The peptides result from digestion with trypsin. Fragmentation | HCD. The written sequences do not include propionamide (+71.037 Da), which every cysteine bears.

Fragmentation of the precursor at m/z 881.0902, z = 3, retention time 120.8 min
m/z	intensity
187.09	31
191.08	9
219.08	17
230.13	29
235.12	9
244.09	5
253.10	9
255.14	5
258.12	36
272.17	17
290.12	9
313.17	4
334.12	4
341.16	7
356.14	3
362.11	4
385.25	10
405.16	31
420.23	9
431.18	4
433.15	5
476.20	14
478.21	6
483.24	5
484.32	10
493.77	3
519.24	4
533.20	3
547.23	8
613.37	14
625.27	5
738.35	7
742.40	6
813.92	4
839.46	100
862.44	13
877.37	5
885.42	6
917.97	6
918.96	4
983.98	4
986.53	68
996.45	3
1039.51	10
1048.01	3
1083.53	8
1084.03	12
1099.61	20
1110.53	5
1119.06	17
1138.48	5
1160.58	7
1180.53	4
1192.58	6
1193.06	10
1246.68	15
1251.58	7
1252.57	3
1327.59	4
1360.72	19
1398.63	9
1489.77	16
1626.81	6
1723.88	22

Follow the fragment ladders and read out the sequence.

The precursor, m/z 881.0902 with charge state 3+, has neutral mass 2640.249 Da.

y series, reading in from the C-terminus, initial value water plus a proton (19.018):
y2 272.17: +253.15 = tentatively P + R, order unknown
y3 385.25: +113.08 = L/I
y4 484.32: +99.07 = V
y5 613.37: +129.05 = E
y6 742.40: +129.03 = E
y7 839.46: +97.06 = P
y8 986.53: +147.07 = F
y9 1099.61: +113.08 = L/I
y10 1246.68: +147.07 = F
y11 1360.72: +114.04 = N
y12 1489.77: +129.05 = E
y13 1626.81: +137.04 = H
y14 1723.88: +97.07 = P
From the last y ion up to MH+: 917.38 = an open gap

b ladder from the N-terminus, baseline proton = 1.007:
b2 258.12: +257.11 = tentatively A + W, or E + Q, order unknown
b3 405.16: +147.04 = M(+15.99)
b4 476.20: +71.04 = A
b5 547.23: +71.03 = A

The complement of y 1723.88 lies 371.15 from b 547.23: an open gap

Reading, N- to C-terminus: [257.11 Da]M(ox)AA[371.15 Da]PHENFLFPEEVL[253.15 Da] (unresolved stretches are given as masses). Any L could be I.

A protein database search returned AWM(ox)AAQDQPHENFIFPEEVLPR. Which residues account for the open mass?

Gap 257.11 -> AW (257.116)
Gap 371.15 -> QDQ (371.144)
Gap 253.15 -> PR (253.154)
Total: 2640.243 Da calculated, 2640.249 Da from the precursor.

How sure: 99%
Fragment matches:
191.08  M(ox)A-CO internal
219.08  M(ox)A internal
230.13  a(2)+
235.12  PH internal
244.09  QD internal
255.14  y(2)-NH3+
258.12  b(2)+
272.17  y(2)+
290.12  M(ox)AA internal
334.12  WM(ox) internal
341.16  b(3)-CH4SO+
356.14  PEE internal
385.25  y(3)+
405.16  b(3)+
420.23  y(7)++
476.20  b(4)+
478.21  DQPH internal
483.24  b(5)-CH4SO+
484.32  y(4)+
493.77  y(8)++
519.24  a(5)+
547.23  b(5)+
613.37  y(5)+
625.27  PHENF internal
738.35  PHENFI internal
742.40  y(6)+
813.92  y(13)++
839.46  y(7)+
862.44  y(14)++
983.98  y(16)++
986.53  y(8)+
1039.51  y(17)-NH3++
1048.01  y(17)++
1083.53  y(18)++
1084.03  y(18)++ isotope
1099.61  y(9)+
1110.53  y(19)-NH3++
1119.06  y(19)++
1192.58  y(20)++
1246.68  y(10)+
1360.72  y(11)+
1489.77  y(12)+
1626.81  y(13)+
1723.88  y(14)+